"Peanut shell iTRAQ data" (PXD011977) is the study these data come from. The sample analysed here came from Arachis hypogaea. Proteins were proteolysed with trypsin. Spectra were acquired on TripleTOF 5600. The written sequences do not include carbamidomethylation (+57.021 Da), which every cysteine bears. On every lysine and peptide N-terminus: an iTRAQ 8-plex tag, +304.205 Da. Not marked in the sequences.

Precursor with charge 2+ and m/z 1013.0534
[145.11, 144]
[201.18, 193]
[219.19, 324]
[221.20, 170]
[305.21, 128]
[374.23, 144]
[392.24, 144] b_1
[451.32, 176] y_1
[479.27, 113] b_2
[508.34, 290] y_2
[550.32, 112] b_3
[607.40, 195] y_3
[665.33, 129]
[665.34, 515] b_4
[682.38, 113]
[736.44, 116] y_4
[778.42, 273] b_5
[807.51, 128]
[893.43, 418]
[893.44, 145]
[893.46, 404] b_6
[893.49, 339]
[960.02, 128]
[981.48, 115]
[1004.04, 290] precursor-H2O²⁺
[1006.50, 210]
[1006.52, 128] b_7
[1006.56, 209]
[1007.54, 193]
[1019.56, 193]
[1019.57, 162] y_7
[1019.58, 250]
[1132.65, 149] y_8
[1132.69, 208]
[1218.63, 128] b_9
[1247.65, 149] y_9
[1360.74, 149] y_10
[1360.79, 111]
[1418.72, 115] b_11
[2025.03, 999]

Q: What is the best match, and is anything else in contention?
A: SSADIDLPDAEVGK
Estimated probability: 99%

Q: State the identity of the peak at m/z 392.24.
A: The m/z 392.24 peak is b_1, meaning the first residue (S), charge 1+.